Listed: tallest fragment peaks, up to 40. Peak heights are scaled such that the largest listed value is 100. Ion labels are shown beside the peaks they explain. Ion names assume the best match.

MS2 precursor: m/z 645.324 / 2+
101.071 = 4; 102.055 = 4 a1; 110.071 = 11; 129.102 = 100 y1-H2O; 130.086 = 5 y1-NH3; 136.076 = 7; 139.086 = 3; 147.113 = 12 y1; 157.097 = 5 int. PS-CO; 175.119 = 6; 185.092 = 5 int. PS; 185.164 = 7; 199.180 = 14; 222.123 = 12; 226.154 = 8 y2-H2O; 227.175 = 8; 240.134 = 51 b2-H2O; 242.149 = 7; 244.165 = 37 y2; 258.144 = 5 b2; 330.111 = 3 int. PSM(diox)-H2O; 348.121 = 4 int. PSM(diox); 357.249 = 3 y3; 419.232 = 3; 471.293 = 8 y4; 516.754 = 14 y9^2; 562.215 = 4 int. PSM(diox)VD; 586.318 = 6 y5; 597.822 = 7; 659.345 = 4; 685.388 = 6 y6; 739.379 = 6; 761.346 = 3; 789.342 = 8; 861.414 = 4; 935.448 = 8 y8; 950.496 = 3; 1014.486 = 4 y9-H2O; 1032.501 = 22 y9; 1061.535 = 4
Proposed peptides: {"EKPSM(diox)VDNLPK": 0.90}
Modified residues: dioxidation on M5; Formula: C54H92N14O20S; Monoisotopic mass: 1288.6333 Da; Bonds covered: 8 of 10; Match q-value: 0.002; Protein's organism: Drosophila melanogaster; Measured neutral mass: 1288.633 Da

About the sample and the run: The sample originates from Drosophila melanogaster. Digestion was done with trypsin. Measured on Q Exactive (HCD).